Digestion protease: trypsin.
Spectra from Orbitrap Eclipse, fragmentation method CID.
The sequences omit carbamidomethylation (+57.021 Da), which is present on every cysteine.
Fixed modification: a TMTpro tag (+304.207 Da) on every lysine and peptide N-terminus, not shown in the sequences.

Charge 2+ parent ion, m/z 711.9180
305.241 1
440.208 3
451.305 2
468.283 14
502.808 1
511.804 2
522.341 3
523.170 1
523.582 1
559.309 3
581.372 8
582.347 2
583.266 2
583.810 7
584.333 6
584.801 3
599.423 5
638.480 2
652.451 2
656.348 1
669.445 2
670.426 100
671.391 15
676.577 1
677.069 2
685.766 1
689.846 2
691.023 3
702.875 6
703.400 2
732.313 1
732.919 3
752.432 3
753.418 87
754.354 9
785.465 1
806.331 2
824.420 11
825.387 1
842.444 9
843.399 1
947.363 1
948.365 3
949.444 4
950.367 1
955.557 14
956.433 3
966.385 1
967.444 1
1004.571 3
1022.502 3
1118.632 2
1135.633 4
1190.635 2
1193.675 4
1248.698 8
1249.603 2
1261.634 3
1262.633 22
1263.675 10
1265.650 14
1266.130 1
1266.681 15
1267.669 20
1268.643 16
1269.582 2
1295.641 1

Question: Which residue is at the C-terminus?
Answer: Arginine, written R.

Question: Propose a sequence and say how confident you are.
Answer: YLGDAPTLIR [0.99]

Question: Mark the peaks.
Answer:
b1: 468.283
b2: 581.372
y5-NH3: 582.347
y6: 670.426
precursor-NH3 2+: 703.400
b4: 753.418
y7: 785.465
b5: 824.420
y8: 842.444
y9: 955.557
b7-H2O: 1004.571
b8: 1135.633
b9: 1248.698

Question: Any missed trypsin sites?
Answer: None were missed.

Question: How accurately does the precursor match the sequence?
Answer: Since the calculated m/z is 711.9174, the error works out to +0.8 ppm.

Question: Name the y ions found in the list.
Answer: y6, y7, y8 and y9.